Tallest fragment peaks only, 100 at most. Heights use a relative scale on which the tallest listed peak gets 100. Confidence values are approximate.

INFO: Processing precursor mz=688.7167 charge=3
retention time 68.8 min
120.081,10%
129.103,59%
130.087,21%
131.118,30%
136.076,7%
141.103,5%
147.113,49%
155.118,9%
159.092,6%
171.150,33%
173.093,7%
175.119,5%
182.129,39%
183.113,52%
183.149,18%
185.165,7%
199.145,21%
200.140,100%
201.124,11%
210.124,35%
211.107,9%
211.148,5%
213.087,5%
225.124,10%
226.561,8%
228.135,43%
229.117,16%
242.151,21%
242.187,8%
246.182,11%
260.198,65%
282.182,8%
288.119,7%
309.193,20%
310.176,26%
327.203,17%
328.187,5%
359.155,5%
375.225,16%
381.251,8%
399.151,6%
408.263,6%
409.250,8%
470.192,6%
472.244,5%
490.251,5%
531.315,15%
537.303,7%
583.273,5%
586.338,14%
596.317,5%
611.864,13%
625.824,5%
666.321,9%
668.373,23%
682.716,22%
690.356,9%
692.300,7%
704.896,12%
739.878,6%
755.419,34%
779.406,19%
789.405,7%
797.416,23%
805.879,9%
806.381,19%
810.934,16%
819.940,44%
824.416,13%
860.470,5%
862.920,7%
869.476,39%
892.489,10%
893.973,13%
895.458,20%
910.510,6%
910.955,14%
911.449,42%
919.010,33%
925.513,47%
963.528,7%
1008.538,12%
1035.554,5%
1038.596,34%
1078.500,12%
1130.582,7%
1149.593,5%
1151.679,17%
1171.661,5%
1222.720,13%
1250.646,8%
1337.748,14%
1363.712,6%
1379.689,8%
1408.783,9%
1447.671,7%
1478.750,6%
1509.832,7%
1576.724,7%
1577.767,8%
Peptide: QVVVETADALIKEHGVDLK
Conf.: very strong
Mods: none
Molecular formula: C91H154N24O30
Explained intensity: 66%
Backbone bonds with an ion: 16 of 18
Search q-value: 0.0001
From protein: Pyruvate, phosphate dikinase (Ferpe_0884, H9UBV4)
Organism: Fervidobacterium pennivorans
Fragment matches:
y(1) +K: 147.113
y(2) +L: 260.198
y(3) +D: 375.225
y(5) +GV: 531.315
y(6) +H: 668.373
y(7) +E: 797.416
y(8) +K: 925.513
y(9) +I: 1038.596
y(10) +L: 1151.679
y(11) +A: 1222.720
y(11)^2+: 611.864
y(12) +D: 1337.748
y(13) +A: 1408.783
y(13)^2+: 704.896
y(14) +T: 1509.832
y(14)^2+: 755.419
y(15)^2+ +E: 819.940
y(16)^2+ +V: 869.476
y(17)^2+ +V: 919.010
b(2) +QV: 228.135
b(3) +V: 327.203
y(1)-18: 129.103
y(1)-17: 130.087
y(2)-18: 242.187
y(7)-18: 779.406
y(15)-18^2+: 810.934
y(16)-18^2+: 860.470
b(2)-18: 210.124
b(2)-17: 211.107
b(3)-18: 309.193
b(3)-17: 310.176
b(4)-18: 408.263
b(4)-17: 409.250
b(5)-18: 537.303
b(8)-18: 824.416
b(9)-18: 895.458
b(10)-18: 1008.538
b(17)-18^2+: 893.973
a(2): 200.140
parent-18^3+: 682.716
int(VV-28): 171.150
int(TA): 173.093
int(VV): 199.145
int(VE-28): 201.124
int(VE): 229.117
int(TAD): 288.119
int(VVE): 328.187
int(TADA): 359.155

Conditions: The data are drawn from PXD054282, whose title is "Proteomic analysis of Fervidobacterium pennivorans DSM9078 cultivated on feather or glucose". Taxonomy: Fervidobacterium pennivorans DSM 9078. Experimental condition: strain: DSM 9078; genome: CP003260. Enzyme used for proteolysis: trypsin. The measurements were made on Orbitrap Exploris 480.